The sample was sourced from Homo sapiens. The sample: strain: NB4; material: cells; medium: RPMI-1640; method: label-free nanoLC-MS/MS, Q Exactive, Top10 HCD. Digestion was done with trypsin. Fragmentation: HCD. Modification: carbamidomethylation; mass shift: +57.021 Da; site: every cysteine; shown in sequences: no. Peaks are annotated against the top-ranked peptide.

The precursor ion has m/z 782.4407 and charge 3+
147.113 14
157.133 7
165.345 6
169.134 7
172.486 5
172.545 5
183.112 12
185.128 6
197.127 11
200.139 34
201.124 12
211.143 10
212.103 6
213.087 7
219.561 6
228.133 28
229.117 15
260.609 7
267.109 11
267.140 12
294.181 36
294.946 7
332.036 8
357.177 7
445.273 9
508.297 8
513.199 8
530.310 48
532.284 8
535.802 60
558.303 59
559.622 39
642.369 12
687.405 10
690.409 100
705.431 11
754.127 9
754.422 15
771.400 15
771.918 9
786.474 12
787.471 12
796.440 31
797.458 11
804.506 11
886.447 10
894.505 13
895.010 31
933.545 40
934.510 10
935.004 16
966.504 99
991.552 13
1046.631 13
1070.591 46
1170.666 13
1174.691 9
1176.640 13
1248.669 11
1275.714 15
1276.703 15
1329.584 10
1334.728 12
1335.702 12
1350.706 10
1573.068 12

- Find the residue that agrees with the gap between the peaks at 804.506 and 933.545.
  The step is 129.039; glutamate (E) has residue mass 129.043 and matches it.

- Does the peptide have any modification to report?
  Affirmative: cyclisation to pyroglutamate on the N-terminus.

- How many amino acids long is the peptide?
  The peptide has 21 residues.

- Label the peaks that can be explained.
  690.409 y12^2
966.504 b9
535.802 y9^2
558.303 b5
530.310 a5
1070.591 y9
933.545 y8
294.181 y2
200.139 internal-LN-CO
796.440 y14^2
228.133 internal-LN
935.004 b17^2 isotope
229.117 internal-EV
771.400 b14^2
1275.714 b12
754.422 b7
147.113 y1
894.505 y16^2
1176.640 b11
787.471 y7-NH3
201.124 internal-EV-CO
183.112 y3^2
267.109 internal-HE
197.127 a2
705.431 y6
804.506 y7
211.143 internal-IP
934.510 b17^2
532.284 b10^2
213.087 internal-PD
157.133 internal-LA-CO
185.128 internal-LA

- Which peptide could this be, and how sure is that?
  (-17.03)-QIPVHPVPDPLVHEVLNLAFK (0.99)

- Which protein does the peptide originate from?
  Protein furry homolog-like (FRYL, O94915), residues 137 to 157.

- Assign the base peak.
  The peak at m/z 690.409 is y12^2: the last 12 residues (PLVHEVLNLAFK), charge 2+.